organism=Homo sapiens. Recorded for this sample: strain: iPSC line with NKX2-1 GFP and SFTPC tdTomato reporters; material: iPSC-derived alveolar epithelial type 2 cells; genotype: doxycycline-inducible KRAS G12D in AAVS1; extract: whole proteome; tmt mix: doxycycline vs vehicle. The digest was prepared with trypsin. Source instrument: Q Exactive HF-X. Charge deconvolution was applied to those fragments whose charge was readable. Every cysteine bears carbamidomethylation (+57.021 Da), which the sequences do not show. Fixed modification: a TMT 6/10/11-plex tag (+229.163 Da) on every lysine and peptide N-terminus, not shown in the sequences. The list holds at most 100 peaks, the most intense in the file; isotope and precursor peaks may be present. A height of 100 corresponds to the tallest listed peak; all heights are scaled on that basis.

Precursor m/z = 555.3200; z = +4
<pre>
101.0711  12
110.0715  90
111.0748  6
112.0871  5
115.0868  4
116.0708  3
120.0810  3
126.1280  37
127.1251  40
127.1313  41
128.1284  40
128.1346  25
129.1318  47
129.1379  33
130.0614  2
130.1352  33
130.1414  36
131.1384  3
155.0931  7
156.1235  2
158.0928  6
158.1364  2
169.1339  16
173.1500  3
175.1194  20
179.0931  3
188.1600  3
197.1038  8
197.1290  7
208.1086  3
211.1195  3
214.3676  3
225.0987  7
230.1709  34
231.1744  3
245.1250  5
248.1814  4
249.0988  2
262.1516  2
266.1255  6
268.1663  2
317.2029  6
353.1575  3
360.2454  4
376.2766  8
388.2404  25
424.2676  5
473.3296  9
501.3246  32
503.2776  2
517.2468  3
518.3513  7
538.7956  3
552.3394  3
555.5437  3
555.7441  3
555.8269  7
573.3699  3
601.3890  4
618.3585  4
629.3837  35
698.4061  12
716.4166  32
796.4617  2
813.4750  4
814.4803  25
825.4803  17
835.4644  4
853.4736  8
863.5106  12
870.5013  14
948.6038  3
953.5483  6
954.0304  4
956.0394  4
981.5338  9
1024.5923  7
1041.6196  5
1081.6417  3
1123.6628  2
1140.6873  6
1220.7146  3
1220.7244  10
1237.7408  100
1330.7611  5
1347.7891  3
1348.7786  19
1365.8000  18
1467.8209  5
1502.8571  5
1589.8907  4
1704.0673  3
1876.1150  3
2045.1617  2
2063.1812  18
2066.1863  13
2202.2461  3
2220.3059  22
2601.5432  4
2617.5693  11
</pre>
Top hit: SALQSHQPVARPVSVGLSR
Match confidence: high, 99%
Mods: only the fixed ones; Elemental formula: C93[13C]4H165N30[15N]O28; Calculated mass: 2217.2545 Da; Bond coverage: 13 of 18; Protein: PHD and RING finger domain-containing protein 1 (PHRF1, Q9P1Y6)
Ion assignments: 101.0711: imm(Q); 110.0715: imm(H); 111.0748: imm(H) isotope; 112.0871: imm(R-NH3); 126.1280: tag reporter; 127.1251: tag reporter; 127.1313: tag reporter; 128.1284: tag reporter; 128.1346: tag reporter; 129.1318: tag reporter; 129.1379: tag reporter; 130.1352: tag reporter; 130.1414: tag reporter; 131.1384: tag reporter; 158.0928: y1-NH3; 169.1339: PV-CO internal; 175.1194: y1; 197.1038: SH-CO internal; 197.1290: PV internal; 225.0987: SH internal; 230.1709: tag ion; 231.1744: tag ion isotope; 245.1250: y2-NH3; 262.1516: y2; 266.1255: HQ internal; 268.1663: PVA internal; 317.2029: b1; 353.1575: QSH internal; 360.2454: a2; 388.2404: b2; 424.2676: PVAR internal; 473.3296: a3; 501.3246: b3; 601.3890: a4; 618.3585: y6; 629.3837: b4; 698.4061: b5-H2O; 716.4166: b5; 796.4617: y8-H2O; 814.4803: y8; 825.4803: a6; 835.4644: b6-H2O; 853.4736: b6; 953.5483: y9-NH3; 981.5338: b7; 1024.5923: y10-NH3; 1041.6196: y10; 1123.6628: y11-NH3; 1140.6873: y11; 1220.7146: y12-NH3; 1237.7408: y12; 1347.7891: y13-H2O; 1348.7786: y13-NH3; 1365.8000: y13; 1502.8571: y14; 1589.8907: y15